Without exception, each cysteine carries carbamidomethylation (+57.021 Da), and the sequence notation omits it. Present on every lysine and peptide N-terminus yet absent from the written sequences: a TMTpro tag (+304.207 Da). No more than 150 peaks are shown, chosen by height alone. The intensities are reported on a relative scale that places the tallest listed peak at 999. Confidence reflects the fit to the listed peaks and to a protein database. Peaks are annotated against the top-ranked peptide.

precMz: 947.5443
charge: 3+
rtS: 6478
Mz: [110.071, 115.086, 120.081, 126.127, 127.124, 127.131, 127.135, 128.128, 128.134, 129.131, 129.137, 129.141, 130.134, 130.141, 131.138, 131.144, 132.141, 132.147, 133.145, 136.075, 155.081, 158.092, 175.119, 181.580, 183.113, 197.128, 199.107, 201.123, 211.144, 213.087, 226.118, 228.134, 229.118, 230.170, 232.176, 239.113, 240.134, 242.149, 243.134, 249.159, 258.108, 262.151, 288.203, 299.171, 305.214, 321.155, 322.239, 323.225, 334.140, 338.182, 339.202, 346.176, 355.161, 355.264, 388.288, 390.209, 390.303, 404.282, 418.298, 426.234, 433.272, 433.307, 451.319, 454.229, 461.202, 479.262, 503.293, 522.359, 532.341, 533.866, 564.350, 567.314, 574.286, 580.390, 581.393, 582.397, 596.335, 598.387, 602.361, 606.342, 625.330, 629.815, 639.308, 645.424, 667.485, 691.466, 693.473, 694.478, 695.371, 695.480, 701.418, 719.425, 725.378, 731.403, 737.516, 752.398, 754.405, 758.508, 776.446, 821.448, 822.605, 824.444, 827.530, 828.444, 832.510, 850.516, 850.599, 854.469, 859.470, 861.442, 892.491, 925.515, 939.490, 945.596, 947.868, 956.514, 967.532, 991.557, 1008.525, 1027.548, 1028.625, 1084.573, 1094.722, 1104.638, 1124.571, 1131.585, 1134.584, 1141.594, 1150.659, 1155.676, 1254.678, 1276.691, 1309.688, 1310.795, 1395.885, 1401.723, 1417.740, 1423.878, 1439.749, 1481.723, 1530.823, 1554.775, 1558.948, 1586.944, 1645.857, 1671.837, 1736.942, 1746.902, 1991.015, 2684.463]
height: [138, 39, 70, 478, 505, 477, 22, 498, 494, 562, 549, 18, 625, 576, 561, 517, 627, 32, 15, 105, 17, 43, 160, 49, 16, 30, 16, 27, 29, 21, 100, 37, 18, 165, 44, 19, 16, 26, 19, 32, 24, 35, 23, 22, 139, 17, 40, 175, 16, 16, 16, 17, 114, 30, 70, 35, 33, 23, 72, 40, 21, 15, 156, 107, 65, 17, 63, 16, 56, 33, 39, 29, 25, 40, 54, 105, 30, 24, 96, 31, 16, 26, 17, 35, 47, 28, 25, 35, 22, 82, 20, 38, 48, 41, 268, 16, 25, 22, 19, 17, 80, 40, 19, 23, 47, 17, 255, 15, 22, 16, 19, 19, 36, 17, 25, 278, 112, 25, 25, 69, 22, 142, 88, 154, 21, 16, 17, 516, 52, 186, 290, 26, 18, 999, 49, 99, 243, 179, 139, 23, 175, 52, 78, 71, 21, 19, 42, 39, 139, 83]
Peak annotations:
mz,ion
1310.80,b6
132.14,reporter
130.13,reporter
130.14,reporter
129.13,reporter
131.14,reporter
129.14,reporter
131.14,reporter
1141.59,y11
127.12,reporter
128.13,reporter
128.13,reporter
126.13,reporter
127.13,reporter
1254.68,y12
956.51,y8
737.52,b1
850.60,b2
1417.74,y13
1423.88,b7
1530.82,y14
175.12,y1
1084.57,y10
1991.02,y18
305.21,tag ion
355.16,internal-PQE
454.23,internal-PQEV
136.08,imm. Y
226.12,internal-PQ
602.36,y5
1094.72,b4
822.61,a2
1558.95,a8
1586.94,b8
120.08,imm. F
1027.55,y9
461.20,internal-PFTD
503.29,y4
1395.89,a7
158.09,y1-NH3
731.40,y6
1746.90,y16
228.13,internal-IGG
939.49,y8-NH3
390.21,y3
262.15,y2
132.15,reporter
567.31,internal-PQEVL
211.14,internal-IP
201.12,internal-DI-CO
242.15,internal-LQ
574.29,internal-PFTDI
258.11,internal-QE
598.39,b5++
127.14,reporter
299.17,internal-IGGA
859.47,y7
695.37,internal-PQEVLQ
1645.86,y15
1124.57,y11-NH3
229.12,internal-DI
129.14,reporter
346.18,internal-PFT
850.52,b9++
133.15,reporter
Suggested sequence: KIPFTDIYIGGAPQEVLQSR (0.99)
Mods: only the fixed ones; Molecular formula: C118[13C]14H212N28[15N]4O36; Precursor mass error: +0.6 ppm; Bond coverage: 18 of 19; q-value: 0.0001; Protein's organism: Mus musculus; Measured neutral mass: 2839.611 Da; Stretches of unproven order: P3-F4

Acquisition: The sample analysed here came from Mus musculus. The sample: material: chondrocytes; extract: total protein (unenriched); fraction: 07. Proteins were cut into peptides with trypsin. Run on Orbitrap Fusion Lumos.